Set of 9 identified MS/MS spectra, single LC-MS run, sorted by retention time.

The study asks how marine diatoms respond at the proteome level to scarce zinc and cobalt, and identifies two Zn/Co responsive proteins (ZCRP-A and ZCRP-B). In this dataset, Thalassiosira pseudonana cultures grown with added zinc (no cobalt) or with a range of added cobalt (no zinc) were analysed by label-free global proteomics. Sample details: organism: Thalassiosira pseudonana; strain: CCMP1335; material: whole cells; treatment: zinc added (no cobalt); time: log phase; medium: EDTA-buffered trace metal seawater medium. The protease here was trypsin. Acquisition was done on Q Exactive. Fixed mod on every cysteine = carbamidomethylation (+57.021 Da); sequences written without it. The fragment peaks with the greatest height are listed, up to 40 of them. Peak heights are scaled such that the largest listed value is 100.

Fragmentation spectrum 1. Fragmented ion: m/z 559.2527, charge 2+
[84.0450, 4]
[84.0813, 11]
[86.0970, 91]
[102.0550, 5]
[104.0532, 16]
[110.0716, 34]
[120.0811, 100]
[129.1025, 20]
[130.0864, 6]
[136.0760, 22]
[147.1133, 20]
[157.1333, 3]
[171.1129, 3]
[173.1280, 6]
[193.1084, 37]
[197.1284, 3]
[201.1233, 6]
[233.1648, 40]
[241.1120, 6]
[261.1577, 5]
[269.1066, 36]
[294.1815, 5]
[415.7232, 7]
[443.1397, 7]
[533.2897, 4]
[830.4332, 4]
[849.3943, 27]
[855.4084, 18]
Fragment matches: 147.1133 -> y1 +K, 294.1815 -> y2 +F, 849.3943 -> y7, 269.1066 -> b2 +HM, 129.1025 -> y1-H2O, 130.0864 -> y1-NH3, 241.1120 -> a2, 233.1648 -> int LF-CO, 261.1577 -> int LF, 443.1397 -> int PDDD, 84.0813 -> immonium K-NH3, 86.0970 -> immonium L/I, 104.0532 -> immonium M, 110.0716 -> immonium H, 120.0811 -> immonium F
Assignment: HMPDDDLFK (fairly high)
Elemental formula: C49H72N12O16S | Monoisotopic mass: 1116.4910 Da

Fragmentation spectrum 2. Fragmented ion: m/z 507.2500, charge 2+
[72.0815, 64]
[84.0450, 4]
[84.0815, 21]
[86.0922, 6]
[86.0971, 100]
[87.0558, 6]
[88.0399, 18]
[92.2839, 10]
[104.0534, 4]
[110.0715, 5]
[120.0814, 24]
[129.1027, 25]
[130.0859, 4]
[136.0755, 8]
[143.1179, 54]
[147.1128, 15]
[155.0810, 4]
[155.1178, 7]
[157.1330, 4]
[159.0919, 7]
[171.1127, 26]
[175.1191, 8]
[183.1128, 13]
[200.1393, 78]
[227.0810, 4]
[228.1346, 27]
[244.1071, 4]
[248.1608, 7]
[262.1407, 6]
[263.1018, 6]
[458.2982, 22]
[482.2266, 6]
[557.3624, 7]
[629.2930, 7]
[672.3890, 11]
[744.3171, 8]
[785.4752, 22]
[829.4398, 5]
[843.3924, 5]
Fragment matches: 147.1128 -> y1 +K, 262.1407 -> y2 +D, 482.2266 -> y4 +GY, 629.2930 -> y5 +F, 744.3171 -> y6 +D, 843.3924 -> y7 +V, 171.1127 -> b2 +GL, 129.1027 -> y1-H2O, 130.0859 -> y1-NH3, 143.1179 -> a2, 263.1018 -> int DF, 72.0815 -> immonium V, 84.0815 -> immonium K-NH3, 86.0971 -> immonium L/I, 88.0399 -> immonium D, 120.0814 -> immonium F, 136.0755 -> immonium Y
Assignment: GLVDFGYDK (high)
Elemental formula: C47H68N10O15 | Monoisotopic mass: 1012.4866 Da

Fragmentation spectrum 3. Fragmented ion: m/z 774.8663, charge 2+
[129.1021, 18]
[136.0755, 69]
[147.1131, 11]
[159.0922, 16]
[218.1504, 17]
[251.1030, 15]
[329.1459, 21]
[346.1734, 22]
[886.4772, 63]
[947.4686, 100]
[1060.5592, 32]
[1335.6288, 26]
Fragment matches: 147.1131 -> y1 +K, 218.1504 -> y2 +A, 947.4686 -> y9, 1060.5592 -> y10 +I, 329.1459 -> b3 +VND, 129.1021 -> y1-H2O
Assignment: VNDCIGEEVESVAK (fairly high)
Elemental formula: C63H105N17O26S | Monoisotopic mass: 1547.7137 Da

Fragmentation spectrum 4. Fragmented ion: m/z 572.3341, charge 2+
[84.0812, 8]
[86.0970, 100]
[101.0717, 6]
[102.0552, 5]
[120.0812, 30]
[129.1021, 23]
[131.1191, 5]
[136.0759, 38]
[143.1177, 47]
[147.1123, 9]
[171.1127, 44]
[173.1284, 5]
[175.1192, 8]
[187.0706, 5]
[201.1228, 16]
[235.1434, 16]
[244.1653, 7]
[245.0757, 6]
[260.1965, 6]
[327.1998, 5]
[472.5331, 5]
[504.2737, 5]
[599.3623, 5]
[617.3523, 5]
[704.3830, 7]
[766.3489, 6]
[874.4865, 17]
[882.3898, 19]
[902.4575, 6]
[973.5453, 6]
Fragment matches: 147.1123 -> y1 +K, 260.1965 -> y2 +I, 617.3523 -> y5 +LED, 704.3830 -> y6 +S, 874.4865 -> y8 +GL, 973.5453 -> y9 +V, 171.1127 -> b2 +AV, 327.1998 -> b4 +VG, 129.1021 -> y1-H2O, 143.1177 -> a2, 173.1284 -> int LS-CO, 201.1228 -> int LS, 245.0757 -> int ED, 84.0812 -> immonium K-NH3, 86.0970 -> immonium L/I, 102.0552 -> immonium E
Assignment: AVVGLSLEDIK (high)
Elemental formula: C51H90N12O17 | Monoisotopic mass: 1142.6547 Da

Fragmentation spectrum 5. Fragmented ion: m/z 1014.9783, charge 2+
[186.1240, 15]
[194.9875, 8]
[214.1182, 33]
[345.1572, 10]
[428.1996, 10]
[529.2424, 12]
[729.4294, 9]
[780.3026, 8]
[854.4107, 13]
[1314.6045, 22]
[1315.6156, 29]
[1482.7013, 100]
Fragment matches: 854.4107 -> y7, 1314.6045 -> y11, 1482.7013 -> y13 +PA, 214.1182 -> b2 +NV, 345.1572 -> b3 +M, 529.2424 -> b5-H2O, 186.1240 -> a2, 1315.6156 -> y11 iso1
Assignment: NVMTTPAPFDTPAYNYAR (fairly high)
Elemental formula: C91H133N23O28S | Monoisotopic mass: 2027.9411 Da

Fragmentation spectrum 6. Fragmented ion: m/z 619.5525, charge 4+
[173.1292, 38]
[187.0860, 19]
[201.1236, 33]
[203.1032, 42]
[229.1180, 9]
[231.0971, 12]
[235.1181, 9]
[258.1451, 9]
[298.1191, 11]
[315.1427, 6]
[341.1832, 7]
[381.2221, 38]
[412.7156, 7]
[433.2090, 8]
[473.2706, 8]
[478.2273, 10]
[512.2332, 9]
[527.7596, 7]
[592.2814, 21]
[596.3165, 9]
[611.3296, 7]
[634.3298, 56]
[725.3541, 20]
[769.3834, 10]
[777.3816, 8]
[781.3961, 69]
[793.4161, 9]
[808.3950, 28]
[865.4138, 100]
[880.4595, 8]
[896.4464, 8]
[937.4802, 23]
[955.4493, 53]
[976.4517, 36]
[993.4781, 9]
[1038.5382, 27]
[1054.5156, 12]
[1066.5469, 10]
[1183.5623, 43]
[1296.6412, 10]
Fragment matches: 381.2221 -> y3 +PHK, 596.3165 -> y5 +NT, 808.3950 -> y7 +PD, 865.4138 -> y8 +G, 433.2090 -> y8++, 993.4781 -> y9 +Q, 231.0971 -> b2 +TE, 769.3834 -> b7, 955.4493 -> b9 +AD, 478.2273 -> b9++, 1054.5156 -> b10 +V, 527.7596 -> b10++, 1183.5623 -> b11 +E, 592.2814 -> b11++, 1296.6412 -> b12 +L, 976.4517 -> y9-NH3, 203.1032 -> a2, 201.1236 -> int LD-CO, 229.1180 -> int LD, 235.1181 -> int PH, 315.1427 -> int WQ, 512.2332 -> int PLDAD
Assignment: TEGRPLDADVELWQGPDNTPHK (high)
Elemental formula: C107H163N31O37 | Monoisotopic mass: 2474.1826 Da

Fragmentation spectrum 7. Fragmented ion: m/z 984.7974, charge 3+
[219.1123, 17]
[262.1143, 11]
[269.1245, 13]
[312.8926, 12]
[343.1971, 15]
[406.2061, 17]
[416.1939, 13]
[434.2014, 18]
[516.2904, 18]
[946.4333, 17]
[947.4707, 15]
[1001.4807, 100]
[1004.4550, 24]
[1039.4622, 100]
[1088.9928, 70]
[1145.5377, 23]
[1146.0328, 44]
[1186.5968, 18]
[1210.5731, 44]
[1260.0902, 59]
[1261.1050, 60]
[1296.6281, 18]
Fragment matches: 516.2904 -> y5, 1001.4807 -> y9, 1186.5968 -> y11 +GK, 946.4333 -> y17++, 1039.4622 -> y19++ +AD, 1088.9928 -> y20++ +V, 1145.5377 -> y21++ +L, 1260.0902 -> y23++ +TQ, 219.1123 -> b2 +FA, 434.2014 -> b5 +GSA, 416.1939 -> b5-H2O, 406.2061 -> a5, 343.1971 -> int TQL, 1146.0328 -> y21++ iso1
Assignment: FAGSATQLVADVDCTTEGKPLCDANGVR (fairly high)
Elemental formula: C122H198N36O45S2 | Monoisotopic mass: 2951.3753 Da

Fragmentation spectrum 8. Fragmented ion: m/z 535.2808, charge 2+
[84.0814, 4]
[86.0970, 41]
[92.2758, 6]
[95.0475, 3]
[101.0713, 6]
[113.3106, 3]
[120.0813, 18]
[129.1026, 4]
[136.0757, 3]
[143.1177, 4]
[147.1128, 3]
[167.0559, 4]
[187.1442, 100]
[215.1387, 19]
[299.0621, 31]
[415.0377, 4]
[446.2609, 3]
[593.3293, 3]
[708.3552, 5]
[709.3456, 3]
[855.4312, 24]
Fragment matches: 147.1128 -> y1 +K, 446.2609 -> y4 +DAI, 593.3293 -> y5 +F, 708.3552 -> y6 +D, 855.4312 -> y7 +F, 215.1387 -> b2 +TI, 129.1026 -> y1-H2O, 187.1442 -> a2, 84.0814 -> immonium K-NH3, 86.0970 -> immonium L/I, 120.0813 -> immonium F
Assignment: TIFDFDAIK (high)
Elemental formula: C51H76N10O15 | Monoisotopic mass: 1068.5492 Da

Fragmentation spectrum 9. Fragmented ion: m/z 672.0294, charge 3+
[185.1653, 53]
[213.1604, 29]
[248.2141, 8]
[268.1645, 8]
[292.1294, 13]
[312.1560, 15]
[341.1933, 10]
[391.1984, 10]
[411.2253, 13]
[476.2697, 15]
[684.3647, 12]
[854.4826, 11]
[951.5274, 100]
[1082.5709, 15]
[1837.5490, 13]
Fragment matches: 341.1933 -> y3 +HGK, 684.3647 -> y6 +LTE, 854.4826 -> y8 +GI, 951.5274 -> y9 +P, 476.2697 -> y9++, 1082.5709 -> y10 +M, 213.1604 -> b2 +IV, 411.2253 -> b4-H2O, 185.1653 -> a2, 268.1645 -> int PGI, 292.1294 -> int YQ, 391.1984 -> int YQV
Assignment: IVDTIYQVMPGILTEHGK (fairly high)
Elemental formula: C91H148N22O27S | Monoisotopic mass: 2013.0605 Da